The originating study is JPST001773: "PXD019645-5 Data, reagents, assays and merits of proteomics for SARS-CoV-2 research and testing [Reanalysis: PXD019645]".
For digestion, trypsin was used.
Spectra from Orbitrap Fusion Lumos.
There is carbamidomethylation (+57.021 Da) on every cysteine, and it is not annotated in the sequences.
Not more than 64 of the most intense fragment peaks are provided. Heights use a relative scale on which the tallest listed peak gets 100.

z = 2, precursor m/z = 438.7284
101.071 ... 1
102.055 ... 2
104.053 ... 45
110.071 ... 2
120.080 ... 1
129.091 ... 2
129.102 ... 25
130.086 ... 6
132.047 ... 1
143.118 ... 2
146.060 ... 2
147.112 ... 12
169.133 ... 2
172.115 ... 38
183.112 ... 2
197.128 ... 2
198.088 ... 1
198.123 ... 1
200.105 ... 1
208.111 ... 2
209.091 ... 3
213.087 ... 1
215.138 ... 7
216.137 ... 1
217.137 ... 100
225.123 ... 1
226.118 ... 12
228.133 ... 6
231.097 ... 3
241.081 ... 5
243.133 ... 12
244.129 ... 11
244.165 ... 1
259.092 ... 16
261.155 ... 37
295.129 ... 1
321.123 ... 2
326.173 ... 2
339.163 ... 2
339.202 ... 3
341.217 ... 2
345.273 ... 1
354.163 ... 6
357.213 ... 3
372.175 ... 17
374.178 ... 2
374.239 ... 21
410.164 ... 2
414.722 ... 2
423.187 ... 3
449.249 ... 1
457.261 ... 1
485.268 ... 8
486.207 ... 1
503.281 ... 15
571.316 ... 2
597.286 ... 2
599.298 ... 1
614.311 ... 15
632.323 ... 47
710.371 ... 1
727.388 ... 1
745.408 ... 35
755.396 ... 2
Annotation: 147.112 -> y1, 261.155 -> y2, 374.239 -> y3, 503.281 -> y4, 632.323 -> y5, 745.408 -> y6, 129.102 -> y1-H2O, 130.086 -> y1-NH3, 244.129 -> y2-NH3, 357.213 -> y3-NH3, 485.268 -> y4-H2O, 614.311 -> y5-H2O, 217.137 -> a2, 215.138 -> internal LE-CO, 225.123 -> internal LE-H2O, 228.133 -> internal LN, 231.097 -> internal EE-CO, 241.081 -> internal EE-H2O, 243.133 -> internal LE, 259.092 -> internal EE, 354.163 -> internal LEE-H2O, 372.175 -> internal LEE, 102.055 -> immonium E, 104.053 -> immonium M
Likeliest peptide: MLEELNK
Assignment confidence: low, 60%
Could also be: MIEELNK (very low, 35%)
The I/L forms fit the peaks equally well.
Precursor neutral mass: 875.442 Da